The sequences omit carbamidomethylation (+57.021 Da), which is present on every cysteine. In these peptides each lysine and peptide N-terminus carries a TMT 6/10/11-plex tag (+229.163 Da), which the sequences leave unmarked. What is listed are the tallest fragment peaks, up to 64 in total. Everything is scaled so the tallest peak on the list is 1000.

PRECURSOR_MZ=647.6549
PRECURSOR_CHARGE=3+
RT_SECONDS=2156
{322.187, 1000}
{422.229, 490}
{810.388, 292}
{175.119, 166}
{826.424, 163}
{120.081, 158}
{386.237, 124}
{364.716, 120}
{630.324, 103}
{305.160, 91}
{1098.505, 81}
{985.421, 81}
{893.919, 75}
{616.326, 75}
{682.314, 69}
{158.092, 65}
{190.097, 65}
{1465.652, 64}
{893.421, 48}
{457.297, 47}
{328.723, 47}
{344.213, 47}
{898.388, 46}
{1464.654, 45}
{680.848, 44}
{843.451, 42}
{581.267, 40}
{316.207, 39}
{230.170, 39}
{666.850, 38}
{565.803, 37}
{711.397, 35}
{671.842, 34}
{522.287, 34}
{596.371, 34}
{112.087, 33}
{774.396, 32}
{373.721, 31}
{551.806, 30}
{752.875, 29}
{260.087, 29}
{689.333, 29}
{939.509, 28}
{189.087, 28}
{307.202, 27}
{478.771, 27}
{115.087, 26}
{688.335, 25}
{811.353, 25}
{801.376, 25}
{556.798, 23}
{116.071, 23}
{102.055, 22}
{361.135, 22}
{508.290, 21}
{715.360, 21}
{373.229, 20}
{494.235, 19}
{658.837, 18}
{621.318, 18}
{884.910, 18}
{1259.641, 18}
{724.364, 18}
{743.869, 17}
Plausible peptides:
1. NLRDDISSETSGDFR - 0.99
Molecular formula: C77[13C]4H130N23[15N]O31; Calculated monoisotopic mass: 1939.9438 Da; Error: -0.5 ppm; Explained intensity: 81%; Bond coverage: 14 of 14; Organism: Rattus norvegicus; Residues whose order the peaks leave open: none
Explained peaks: 102.055 -> imm(E), 112.087 -> imm(R-NH3), 120.081 -> imm(F), 158.092 -> y1-NH3+, 175.119 -> y1+, 189.087 -> int. TS, 230.170 -> intact tag, 260.087 -> int. SGD, 305.160 -> y2-NH3+, 307.202 -> b3++, 322.187 -> y2+, 344.213 -> b1+, 361.135 -> int. TSGD, 364.716 -> b4++, 422.229 -> b5++, 457.297 -> b2+, 478.771 -> b6++, 494.235 -> y4+, 522.287 -> b7++, 556.798 -> b8-H2O++, 565.803 -> b8++, 581.267 -> y5+, 596.371 -> b3-NH3+, 621.318 -> b9-H2O++, 630.324 -> b9++, 671.842 -> b10-H2O++, 680.848 -> b10++, 682.314 -> y6+, 711.397 -> b4-NH3+, 715.360 -> b11-H2O++, 724.364 -> b11++, 743.869 -> b12-H2O++, 752.875 -> b12++, 801.376 -> b13-H2O++, 810.388 -> b13++, 811.353 -> y7+, 826.424 -> b5-NH3+, 843.451 -> b5+, 898.388 -> y8+, 939.509 -> b6-NH3+, 985.421 -> y9+, 1098.505 -> y10+, 1259.641 -> b9+

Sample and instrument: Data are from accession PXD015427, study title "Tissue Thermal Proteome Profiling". Taxonomy: Rattus norvegicus. The sample was digested using trypsin. Fragmentation: HCD; instrument: Q Exactive.